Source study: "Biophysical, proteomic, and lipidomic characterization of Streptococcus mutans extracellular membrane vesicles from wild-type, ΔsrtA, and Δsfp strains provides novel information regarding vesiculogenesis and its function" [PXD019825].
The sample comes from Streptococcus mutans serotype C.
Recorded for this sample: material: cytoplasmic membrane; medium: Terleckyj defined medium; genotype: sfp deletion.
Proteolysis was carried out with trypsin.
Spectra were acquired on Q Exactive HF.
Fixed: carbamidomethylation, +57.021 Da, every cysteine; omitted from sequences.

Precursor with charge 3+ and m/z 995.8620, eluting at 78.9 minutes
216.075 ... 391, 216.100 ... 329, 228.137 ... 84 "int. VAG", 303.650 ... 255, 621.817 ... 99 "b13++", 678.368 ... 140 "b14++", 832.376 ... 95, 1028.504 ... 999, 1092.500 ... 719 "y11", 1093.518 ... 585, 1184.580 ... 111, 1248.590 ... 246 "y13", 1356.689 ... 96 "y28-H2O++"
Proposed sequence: AALKSGLVESGDNIVIVAGVPVGSGGTNTM[Oxidation]R
Probability: 0.60
Runners-up: none in contention
Measured neutral mass: 2984.564 Da